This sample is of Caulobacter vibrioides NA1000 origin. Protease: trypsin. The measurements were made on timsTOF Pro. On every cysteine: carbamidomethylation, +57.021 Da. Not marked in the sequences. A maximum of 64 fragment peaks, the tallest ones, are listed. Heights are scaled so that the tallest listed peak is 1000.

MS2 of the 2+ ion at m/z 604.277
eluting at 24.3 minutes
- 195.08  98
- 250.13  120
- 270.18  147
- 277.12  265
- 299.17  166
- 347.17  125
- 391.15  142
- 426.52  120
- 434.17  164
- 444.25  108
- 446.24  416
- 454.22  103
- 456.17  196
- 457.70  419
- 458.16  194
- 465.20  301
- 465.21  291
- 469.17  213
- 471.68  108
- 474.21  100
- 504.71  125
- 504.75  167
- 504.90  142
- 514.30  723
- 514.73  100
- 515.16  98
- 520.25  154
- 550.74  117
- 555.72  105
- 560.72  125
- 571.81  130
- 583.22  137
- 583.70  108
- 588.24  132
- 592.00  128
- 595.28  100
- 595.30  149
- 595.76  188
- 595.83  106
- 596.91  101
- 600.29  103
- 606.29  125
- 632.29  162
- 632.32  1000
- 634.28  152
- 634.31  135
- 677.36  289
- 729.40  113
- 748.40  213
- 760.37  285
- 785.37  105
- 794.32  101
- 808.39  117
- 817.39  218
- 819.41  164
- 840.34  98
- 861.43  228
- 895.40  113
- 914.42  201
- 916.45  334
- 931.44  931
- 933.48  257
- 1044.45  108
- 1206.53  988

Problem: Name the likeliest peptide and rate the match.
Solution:
#1 FENGQWVDGR (0.99)

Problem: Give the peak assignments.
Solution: 632.32 y5+; 931.44 y8+; 457.70 y8-NH3++; 446.24 y4+; 760.37 y6+; 277.12 b2+; 817.39 y7+; 914.42 y8-NH3+; 595.76 precursor-NH3++; 347.17 y3+; 595.28 precursor-H2O++